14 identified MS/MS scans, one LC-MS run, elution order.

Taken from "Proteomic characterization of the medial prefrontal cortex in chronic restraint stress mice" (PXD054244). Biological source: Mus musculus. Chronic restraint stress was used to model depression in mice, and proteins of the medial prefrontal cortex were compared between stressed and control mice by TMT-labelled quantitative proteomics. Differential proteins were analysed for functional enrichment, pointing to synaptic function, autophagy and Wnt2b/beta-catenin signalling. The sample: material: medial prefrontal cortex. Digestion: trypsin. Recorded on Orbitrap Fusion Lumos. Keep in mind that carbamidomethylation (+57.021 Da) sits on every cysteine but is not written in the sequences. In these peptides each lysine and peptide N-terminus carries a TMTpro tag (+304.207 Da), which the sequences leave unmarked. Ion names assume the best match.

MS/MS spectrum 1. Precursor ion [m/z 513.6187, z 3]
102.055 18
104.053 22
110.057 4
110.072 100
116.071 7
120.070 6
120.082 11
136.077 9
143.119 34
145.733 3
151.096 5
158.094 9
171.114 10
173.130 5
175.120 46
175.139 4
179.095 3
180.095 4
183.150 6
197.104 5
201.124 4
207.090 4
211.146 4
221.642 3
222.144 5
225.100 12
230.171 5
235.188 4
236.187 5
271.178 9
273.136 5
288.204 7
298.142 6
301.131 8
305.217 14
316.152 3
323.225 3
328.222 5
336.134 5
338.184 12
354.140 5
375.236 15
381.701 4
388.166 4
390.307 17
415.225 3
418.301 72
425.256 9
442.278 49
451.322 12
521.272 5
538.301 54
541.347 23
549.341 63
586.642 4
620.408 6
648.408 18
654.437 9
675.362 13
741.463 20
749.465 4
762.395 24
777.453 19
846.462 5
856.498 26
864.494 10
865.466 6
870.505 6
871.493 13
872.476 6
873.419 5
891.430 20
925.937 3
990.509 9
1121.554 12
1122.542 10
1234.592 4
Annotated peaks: Imm-E 102.055; Imm-M 104.053; Imm-H 110.072; Imm-Y 136.077; y1-17 158.094; internal SL-28 173.130; y1 175.120; internal SH-28 197.104; internal SL 201.124; internal SH-18 207.090; internal SH 225.100; y2-17 271.178; internal HY-28 273.136; y2 288.204; internal VES-18 298.142; internal HY 301.131; whole tag 305.217; internal VES 316.152; internal ESH-18 336.134; y5(2+) 338.184; internal ESH 354.140; y3 375.236; y6(2+) 381.701; internal SHY 388.166; a1 390.307; b1 418.301; y4-17 521.272; y4 538.301; b2 549.341; b3 648.408; y5 675.362; y6 762.395; b4 777.453; b5 864.494; y7-18 873.419; y7 891.430; y8 990.509; y9 1121.554
Call: LMVESHYSLR
How sure: confident
Formula: C62[13C]7H112N16[15N]2O19S; Mass error: +6.2 ppm; Taxon: Mus musculus

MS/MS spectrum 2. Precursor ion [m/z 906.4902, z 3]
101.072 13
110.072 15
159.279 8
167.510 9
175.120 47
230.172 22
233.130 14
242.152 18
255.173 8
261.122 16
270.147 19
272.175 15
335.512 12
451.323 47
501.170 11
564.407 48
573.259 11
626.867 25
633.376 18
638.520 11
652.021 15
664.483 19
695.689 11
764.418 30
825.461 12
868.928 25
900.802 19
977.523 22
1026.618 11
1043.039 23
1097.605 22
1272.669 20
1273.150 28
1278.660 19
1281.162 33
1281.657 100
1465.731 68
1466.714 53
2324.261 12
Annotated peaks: Imm-Q 101.072; y1 175.120; b5(2+) 626.867; y5 633.376; y6 764.418; y14(2+) 868.928; precursor-17(3+) 900.802; b11(2+) 977.523; b12(2+) 1043.039; y12 1465.731
Call: EKDRDPEAQFEMPYVVR
How sure: probable
Formula: C108[13C]14H191N27[15N]4O36S; Mass error: +12.8 ppm; Taxon: Mus musculus

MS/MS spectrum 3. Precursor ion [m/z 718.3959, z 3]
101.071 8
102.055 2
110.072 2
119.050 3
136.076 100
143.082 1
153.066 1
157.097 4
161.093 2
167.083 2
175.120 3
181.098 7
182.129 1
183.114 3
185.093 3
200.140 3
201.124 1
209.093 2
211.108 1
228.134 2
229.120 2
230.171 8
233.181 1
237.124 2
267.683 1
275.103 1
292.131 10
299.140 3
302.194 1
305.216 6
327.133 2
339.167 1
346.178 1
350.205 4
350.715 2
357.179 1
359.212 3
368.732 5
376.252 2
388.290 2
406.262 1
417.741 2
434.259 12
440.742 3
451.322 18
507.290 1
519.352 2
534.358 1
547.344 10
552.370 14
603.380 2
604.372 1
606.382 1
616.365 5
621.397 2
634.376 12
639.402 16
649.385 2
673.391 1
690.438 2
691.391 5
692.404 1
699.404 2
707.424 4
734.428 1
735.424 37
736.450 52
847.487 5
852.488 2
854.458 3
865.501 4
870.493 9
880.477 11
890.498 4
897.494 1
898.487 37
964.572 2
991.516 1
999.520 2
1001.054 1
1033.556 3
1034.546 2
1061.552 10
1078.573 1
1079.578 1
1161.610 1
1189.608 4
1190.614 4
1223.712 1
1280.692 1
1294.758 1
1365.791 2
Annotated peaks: Imm-Q 101.071; Imm-E 102.055; Imm-Y 136.076; internal PS-28 157.097; internal PS-18 167.083; internal LS-18 183.114; internal PS 185.093; internal QV-28 200.140; internal LS 201.124; internal VE-18 211.108; internal QV 228.134; internal VE 229.120; y2-18(2+) 267.683; internal YQ 292.131; internal YY-28 299.140; whole tag 305.216; internal YY 327.133; internal QVE-18 339.167; internal QVE 357.179; y4(2+) 368.732; a1 406.262; b1 434.259; y1 451.322; a2 519.352; y2-18 534.358; b2 547.344; y2 552.370; a3 606.382; b3-18 616.365; y3-18 621.397; b3 634.376; y3 639.402; a4 707.424; b4 735.424; y4 736.450; y5-18 847.487; y5 865.501; a5 870.493; b5-18 880.477; b5 898.487; y6 964.572; a6 1033.556; b6 1061.552; a7 1161.610; b7 1189.608; b7 isotope 1190.614
Call: ELSTYYQVEPSTK
How sure: confident
Formula: C85[13C]14H155N17[15N]4O31; Mass error: +5.1 ppm; Taxon: Mus musculus

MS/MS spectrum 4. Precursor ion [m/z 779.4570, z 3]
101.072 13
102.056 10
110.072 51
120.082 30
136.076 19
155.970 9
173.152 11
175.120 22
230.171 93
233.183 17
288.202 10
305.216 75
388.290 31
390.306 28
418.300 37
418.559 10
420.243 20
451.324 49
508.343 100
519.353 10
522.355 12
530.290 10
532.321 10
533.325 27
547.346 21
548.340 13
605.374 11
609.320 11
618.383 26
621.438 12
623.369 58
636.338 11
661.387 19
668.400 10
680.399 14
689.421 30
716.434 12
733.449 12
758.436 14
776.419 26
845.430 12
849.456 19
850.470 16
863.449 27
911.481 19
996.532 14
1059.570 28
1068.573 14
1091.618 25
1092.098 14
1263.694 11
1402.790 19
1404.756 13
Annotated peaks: Imm-E 102.056; Imm-F 120.082; whole tag 305.216; a1 390.306; b1 418.300; y1 451.324; y2 508.343; a2 519.353; b2 547.346; y3-18 605.374; b3 618.383; y3 623.369; b4 689.421; b5 849.456; b6 996.532; b9-18 1263.694
Call: IEAACFATIKDGK
How sure: confident
Formula: C86[13C]21H177N19[15N]6O29S; Mass error: +4.3 ppm; Taxon: Mus musculus

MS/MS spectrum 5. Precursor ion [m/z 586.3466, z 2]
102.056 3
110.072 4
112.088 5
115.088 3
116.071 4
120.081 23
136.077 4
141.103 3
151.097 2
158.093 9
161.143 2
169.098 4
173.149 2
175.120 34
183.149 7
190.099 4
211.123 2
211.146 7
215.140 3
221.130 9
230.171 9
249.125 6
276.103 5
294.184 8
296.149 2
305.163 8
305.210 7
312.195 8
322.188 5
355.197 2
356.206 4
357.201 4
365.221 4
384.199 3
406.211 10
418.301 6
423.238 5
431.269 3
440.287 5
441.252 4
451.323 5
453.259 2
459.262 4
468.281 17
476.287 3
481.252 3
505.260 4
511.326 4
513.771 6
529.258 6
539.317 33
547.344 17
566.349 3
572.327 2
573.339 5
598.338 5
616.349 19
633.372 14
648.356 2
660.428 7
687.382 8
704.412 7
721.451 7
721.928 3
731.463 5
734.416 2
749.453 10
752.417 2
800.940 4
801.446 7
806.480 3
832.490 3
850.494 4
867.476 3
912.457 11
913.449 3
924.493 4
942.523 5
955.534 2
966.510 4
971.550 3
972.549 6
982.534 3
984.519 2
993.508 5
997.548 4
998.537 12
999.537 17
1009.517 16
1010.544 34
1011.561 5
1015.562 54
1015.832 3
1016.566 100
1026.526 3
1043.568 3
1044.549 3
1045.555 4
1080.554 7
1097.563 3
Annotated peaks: Imm-R-17 112.088; Imm-F 120.081; Imm-Y 136.077; y1-17 158.093; y1 175.120; internal PLT-18 294.184; y2-17 305.163; internal PLT 312.195; y2 322.188; y3-17 406.211; y3 423.238; a1 440.287; internal PLTF 459.262; b1 468.281; a2 511.326; b2 539.317; y5-17 616.349; y5 633.372; y6-17 687.382; y6 704.412; b4 749.453; b5-18 832.490; b5 850.494
Call: YAPLTFR
How sure: probable
Formula: C50[13C]7H87N11[15N]2O13; Mass error: +5.5 ppm; Taxon: Mus musculus

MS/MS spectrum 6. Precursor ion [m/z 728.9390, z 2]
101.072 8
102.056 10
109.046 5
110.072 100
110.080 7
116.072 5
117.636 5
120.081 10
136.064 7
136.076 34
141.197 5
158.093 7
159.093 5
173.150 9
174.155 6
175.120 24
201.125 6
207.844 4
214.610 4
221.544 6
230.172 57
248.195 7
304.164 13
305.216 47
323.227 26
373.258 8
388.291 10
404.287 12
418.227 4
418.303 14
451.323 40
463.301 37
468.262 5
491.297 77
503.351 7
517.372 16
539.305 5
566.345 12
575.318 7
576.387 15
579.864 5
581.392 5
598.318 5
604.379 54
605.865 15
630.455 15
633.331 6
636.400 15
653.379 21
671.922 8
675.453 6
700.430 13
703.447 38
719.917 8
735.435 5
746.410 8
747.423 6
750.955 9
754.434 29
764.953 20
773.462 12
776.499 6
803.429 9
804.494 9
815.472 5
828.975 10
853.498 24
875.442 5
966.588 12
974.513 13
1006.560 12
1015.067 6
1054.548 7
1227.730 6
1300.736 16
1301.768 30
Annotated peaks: Imm-W 159.093; whole tag 305.216; y1 451.323; a1 463.301; b1 491.297; y2 566.345; a2 576.387; b2 604.379; y3 653.379; a3 675.453; b3 703.447; y4 754.434; a4 776.499; b4 804.494; y5 853.498; y6 966.588; b6 1006.560
Call: WIVTSDK
How sure: confident
Formula: C55[13C]14H111N11[15N]4O18; Mass error: +3.6 ppm; Taxon: Mus musculus

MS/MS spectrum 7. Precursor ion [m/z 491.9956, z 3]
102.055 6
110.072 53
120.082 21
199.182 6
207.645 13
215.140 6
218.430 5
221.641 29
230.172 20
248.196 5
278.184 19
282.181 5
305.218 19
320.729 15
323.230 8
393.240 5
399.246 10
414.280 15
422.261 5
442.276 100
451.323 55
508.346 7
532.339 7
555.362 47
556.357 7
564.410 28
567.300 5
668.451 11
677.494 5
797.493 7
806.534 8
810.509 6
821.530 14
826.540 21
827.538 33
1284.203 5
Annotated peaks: Imm-E 102.055; Imm-H 110.072; b1(2+) 221.641; b2(2+) 278.184; whole tag 305.218; b4(2+) 399.246; a1 414.280; b1 442.276; y1 451.323; y6-17(2+) 508.346; b2 555.362; y2 564.410; b3 668.451; y3 677.494; b4 797.493; y4 806.534
Call: HLIELLK
How sure: confident
Formula: C57[13C]14H122N12[15N]4O16; Mass error: +5.0 ppm

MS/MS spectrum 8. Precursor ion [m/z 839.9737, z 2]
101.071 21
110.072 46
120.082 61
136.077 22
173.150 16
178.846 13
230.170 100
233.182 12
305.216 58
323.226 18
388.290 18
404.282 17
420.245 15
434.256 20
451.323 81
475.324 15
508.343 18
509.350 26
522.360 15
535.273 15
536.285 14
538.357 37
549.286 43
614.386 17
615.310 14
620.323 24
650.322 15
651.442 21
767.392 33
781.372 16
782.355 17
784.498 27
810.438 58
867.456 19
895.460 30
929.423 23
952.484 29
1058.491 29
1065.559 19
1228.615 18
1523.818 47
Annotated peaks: Imm-Q 101.071; Imm-F 120.082; Imm-Y 136.077; whole tag 305.216; b1 434.256; y1 451.323; b2 549.286; y2 614.386; b3 620.323; b4 767.392; y4 784.498; a5 867.456; b5 895.460; b6 952.484; b7 1065.559; b8 1228.615
Call: EDAFQGLYK
How sure: confident
Formula: C65[13C]14H121N13[15N]4O22; Mass error: +6.3 ppm; Taxon: Mus musculus

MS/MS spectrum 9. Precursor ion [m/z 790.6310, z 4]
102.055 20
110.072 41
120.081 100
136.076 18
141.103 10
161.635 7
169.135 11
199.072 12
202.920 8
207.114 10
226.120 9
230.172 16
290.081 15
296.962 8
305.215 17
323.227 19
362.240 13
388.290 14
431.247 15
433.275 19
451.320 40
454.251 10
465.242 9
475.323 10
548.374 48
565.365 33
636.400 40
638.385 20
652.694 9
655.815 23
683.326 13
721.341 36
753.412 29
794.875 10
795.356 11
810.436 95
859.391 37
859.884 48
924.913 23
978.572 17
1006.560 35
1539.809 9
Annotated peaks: Imm-E 102.055; Imm-H 110.072; Imm-F 120.081; Imm-Y 136.076; internal PAG 226.120; whole tag 305.215; y1 451.320; y2 565.365; y3 636.400; b9(2+) 655.815; b10(2+) 721.341; b11(2+) 794.875; b12(2+) 859.391; b13(2+) 924.913
Call: FMDGSPYAHMFEMPAGESSFANK
How sure: probable
Formula: C129[13C]14H209N29[15N]4O41S3; Mass error: +4.8 ppm; Taxon: Mus musculus

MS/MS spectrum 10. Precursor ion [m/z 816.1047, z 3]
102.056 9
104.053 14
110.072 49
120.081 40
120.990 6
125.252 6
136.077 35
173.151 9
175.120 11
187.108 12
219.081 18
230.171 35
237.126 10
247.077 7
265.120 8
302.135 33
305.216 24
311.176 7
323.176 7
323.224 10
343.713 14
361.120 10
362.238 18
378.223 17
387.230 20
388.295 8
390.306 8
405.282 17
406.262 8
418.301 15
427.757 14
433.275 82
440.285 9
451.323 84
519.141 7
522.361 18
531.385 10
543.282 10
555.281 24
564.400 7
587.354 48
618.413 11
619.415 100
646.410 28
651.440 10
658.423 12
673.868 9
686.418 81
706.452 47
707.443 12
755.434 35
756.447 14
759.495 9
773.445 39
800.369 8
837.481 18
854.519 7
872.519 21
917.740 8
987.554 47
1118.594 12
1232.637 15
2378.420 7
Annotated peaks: Imm-M 104.053; Imm-Y 136.077; internal VS 187.108; internal MS 219.081; internal TY-28 237.126; internal DM 247.077; internal TY 265.120; internal SVD 302.135; whole tag 305.216; internal DMN 361.120; b1 362.238; a2 405.282; b2 433.275; y1 451.323; y2 522.361; internal PGVSVD 555.281; b4 587.354; y3 619.415; a5 658.423; b5 686.418; y4 706.452; b6-18 755.434; b6 773.445; y5 837.481; b7-18 854.519; b7 872.519; b8 987.554; b9 1118.594; b10 1232.637
Call: GAPGVSVDMNITYMSPAK
How sure: confident
Formula: C95[13C]14H178N22[15N]4O32S2; Mass error: +1.2 ppm; Taxon: Mus musculus

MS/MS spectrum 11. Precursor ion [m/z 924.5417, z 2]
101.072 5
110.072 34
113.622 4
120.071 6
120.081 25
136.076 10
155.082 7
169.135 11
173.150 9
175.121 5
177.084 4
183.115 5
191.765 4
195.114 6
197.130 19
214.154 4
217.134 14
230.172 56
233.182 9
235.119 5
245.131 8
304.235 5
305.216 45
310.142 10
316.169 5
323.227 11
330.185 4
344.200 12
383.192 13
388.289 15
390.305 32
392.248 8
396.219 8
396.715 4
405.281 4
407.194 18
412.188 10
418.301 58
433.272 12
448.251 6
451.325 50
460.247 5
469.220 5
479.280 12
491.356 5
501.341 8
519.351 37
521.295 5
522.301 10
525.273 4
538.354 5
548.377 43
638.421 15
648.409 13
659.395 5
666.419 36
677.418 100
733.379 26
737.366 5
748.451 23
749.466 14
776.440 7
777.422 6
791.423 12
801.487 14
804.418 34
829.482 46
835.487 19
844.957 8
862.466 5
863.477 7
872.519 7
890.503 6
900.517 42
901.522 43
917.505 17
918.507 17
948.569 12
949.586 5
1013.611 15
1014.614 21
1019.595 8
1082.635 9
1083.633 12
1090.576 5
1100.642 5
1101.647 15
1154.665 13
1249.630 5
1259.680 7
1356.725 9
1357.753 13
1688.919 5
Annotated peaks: Imm-F 120.081; Imm-Y 136.076; whole tag 305.216; a1 390.305; internal TFY 412.188; b1 418.301; y1 451.325; a2 491.356; b2-18 501.341; b2 519.351; a3 638.421; b3-18 648.409; y3-18 659.395; b3 666.419; y3 677.418; y4 748.451; a4 801.487; b4 829.482; y5 835.487; a5 872.519; b5 900.517; b5 isotope 901.522; y6 948.569; b6 1013.611; y7 1019.595; b7-18 1082.635; b7 1100.642
Call: LTFYALSAPEK
How sure: confident
Formula: C75[13C]14H140N14[15N]4O23; Mass error: -0.1 ppm; Taxon: Mus musculus

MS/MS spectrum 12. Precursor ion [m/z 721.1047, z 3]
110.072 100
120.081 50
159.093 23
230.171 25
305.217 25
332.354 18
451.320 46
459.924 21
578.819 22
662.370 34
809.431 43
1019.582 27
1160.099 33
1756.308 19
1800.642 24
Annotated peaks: Imm-H 110.072; Imm-F 120.081; whole tag 305.217; y1 451.320; b7(2+) 578.819; b3 662.370; b4 809.431; b6 1019.582
Call: LEDFPIHAITGVLK
How sure: probable
Formula: C89[13C]14H167N19[15N]4O26; Mass error: +5.5 ppm; Taxon: Mus musculus

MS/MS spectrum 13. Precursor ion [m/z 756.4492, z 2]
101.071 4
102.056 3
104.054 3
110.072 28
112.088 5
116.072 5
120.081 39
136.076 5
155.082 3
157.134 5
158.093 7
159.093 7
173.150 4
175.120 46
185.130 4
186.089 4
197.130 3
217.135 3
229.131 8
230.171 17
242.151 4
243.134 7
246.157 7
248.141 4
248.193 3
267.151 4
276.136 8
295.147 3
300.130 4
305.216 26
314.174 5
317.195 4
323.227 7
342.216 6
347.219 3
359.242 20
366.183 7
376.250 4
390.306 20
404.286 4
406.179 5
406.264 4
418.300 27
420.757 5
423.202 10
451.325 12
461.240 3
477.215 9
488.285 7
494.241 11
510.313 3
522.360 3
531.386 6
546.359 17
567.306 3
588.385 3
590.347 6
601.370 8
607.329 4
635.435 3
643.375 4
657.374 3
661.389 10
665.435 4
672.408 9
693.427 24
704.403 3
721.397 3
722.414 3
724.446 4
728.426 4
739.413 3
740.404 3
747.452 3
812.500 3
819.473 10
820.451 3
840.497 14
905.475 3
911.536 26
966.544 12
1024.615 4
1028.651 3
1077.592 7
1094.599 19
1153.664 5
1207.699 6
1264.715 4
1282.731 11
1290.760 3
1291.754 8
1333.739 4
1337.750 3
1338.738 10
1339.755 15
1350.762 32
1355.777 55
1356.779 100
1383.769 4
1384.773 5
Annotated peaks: Imm-Q 101.071; Imm-E 102.056; Imm-R-17 112.088; Imm-F 120.081; y1-17 158.093; y1 175.120; y2-17 229.131; y2 246.157; whole tag 305.216; internal AIE 314.174; y3-17 342.216; y3 359.242; internal FFA 366.183; a1 390.306; b1 418.300; internal QFF 423.202; internal FAIE 461.240; y4 488.285; internal QFFA 494.241; b2 546.359; y5 601.370; a3 665.435; y6 672.408; b3 693.427; precursor-18(2+) 747.452; a4 812.500; y7 819.473; b4 840.497; b5 911.536; y8 966.544; b6 1024.615; y9 1094.599; b7 1153.664
Call: IQFFAIEIAR
How sure: confident
Formula: C66[13C]7H115N15[15N]2O17; Mass error: +0.4 ppm; Taxon: Mus musculus

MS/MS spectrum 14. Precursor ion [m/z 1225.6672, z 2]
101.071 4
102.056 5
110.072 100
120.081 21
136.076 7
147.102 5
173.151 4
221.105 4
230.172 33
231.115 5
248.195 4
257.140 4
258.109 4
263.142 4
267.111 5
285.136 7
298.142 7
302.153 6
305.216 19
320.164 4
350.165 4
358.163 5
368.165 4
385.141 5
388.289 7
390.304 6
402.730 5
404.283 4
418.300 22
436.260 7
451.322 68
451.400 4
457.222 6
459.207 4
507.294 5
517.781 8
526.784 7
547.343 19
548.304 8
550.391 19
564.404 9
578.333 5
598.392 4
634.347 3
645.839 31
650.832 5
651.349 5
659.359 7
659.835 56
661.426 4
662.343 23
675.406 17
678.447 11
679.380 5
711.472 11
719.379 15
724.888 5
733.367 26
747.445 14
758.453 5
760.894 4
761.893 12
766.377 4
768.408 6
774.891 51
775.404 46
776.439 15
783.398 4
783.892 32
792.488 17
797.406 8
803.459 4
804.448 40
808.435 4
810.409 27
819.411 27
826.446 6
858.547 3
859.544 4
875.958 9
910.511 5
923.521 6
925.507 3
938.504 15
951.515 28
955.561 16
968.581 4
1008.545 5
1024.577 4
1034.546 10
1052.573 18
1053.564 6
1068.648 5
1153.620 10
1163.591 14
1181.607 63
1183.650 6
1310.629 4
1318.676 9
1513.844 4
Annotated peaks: Imm-E 102.056; Imm-F 120.081; Imm-Y 136.076; whole tag 305.216; y1 451.322; b3 548.304; y2 564.404; a4 634.347; b4 662.343; y3 711.472; y4 858.547; y4 isotope 859.544; b6 938.504; y5-18 955.561
Call: GGENIYPAELEDFFLK
How sure: probable
Formula: C102[13C]14H174N20[15N]4O33; Mass error: +7.0 ppm; Taxon: Mus musculus
Probably mixed in: MAATFIGNSTAIQELFK, charge 2, m/z 1225.69; its peaks: b2 507.294; b3 578.333; y2 598.392; b4 679.380; b5 826.446; y5 968.581